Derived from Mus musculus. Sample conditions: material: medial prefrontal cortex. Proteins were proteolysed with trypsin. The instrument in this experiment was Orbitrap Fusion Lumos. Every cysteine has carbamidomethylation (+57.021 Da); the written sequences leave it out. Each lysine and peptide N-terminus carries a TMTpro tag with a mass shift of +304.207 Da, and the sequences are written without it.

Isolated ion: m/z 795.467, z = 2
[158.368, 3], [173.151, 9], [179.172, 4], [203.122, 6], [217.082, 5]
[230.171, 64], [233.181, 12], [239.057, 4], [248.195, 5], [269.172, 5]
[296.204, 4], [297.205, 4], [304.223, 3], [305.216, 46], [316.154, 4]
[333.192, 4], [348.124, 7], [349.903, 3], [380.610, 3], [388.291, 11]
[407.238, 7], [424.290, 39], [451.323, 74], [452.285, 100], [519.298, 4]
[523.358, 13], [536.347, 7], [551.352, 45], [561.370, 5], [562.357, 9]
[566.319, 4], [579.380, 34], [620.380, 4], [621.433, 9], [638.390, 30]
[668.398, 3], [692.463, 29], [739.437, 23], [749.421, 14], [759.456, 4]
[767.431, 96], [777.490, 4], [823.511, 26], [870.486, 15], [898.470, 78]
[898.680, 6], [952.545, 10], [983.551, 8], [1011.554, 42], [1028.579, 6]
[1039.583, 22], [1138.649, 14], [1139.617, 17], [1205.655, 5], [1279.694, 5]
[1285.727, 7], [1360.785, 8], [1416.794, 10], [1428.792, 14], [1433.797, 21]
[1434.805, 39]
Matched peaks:
451.323 → y1 +K
579.380 → y2 +Q
692.463 → y3 +L
823.511 → y4 +M
952.545 → y5 +E
1039.583 → y6 +S
1138.649 → y7 +V
452.285 → b1 +F
551.352 → b2 +V
638.390 → b3 +S
767.431 → b4 +E
898.470 → b5 +M
1011.554 → b6 +L
1139.617 → b7 +Q
561.370 → y2-18
562.357 → y2-17
620.380 → b3-18
749.421 → b4-18
424.290 → a1
523.358 → a2
739.437 → a4
217.082 → int. SE
316.154 → int. VSE
348.124 → int. SEM
305.216 → tag ion
Top candidate: FVSEMLQK 0.99
Mods: only the fixed ones
Cleavages seen: 7 of 7
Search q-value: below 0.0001
Neutral mass: 1588.919 Da
Residues whose order the peaks leave open: none